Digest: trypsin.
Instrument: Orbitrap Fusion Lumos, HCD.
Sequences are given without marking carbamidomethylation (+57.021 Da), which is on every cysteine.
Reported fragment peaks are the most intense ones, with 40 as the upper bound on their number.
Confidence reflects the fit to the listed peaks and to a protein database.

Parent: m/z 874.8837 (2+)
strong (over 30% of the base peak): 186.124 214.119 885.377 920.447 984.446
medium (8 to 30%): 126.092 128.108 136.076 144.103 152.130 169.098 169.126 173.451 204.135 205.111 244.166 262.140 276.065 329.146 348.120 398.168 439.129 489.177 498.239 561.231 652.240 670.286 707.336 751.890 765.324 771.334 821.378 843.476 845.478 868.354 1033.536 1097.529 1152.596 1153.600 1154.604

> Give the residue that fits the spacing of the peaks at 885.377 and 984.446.
Delta = 99.069; match: valine (V) (residue mass 99.068).

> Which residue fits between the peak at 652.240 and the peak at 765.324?
The spacing of 113.084 matches leucine or isoleucine (L/I), whose residue mass is 113.084.

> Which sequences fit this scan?
NVDCYIVNTGDFM(+15.99)GK
P(correct): 99%
Other contenders: none in contention

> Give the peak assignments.
204.14 [y2], 498.24 [y4], 670.29 [y6], 771.33 [y7], 885.38 [y8], 984.45 [y9], 1097.53 [y10], 214.12 [b2], 329.15 [b3], 489.18 [b4], 652.24 [b5], 765.32 [b6], 707.34 [y7-CH4SO], 821.38 [y8-CH4SO], 868.35 [y8-NH3], 920.45 [y9-CH4SO], 1033.54 [y10-CH4SO], 186.12 [a2], 276.07 [int DC], 439.13 [int DCY], 136.08 [imm. Y]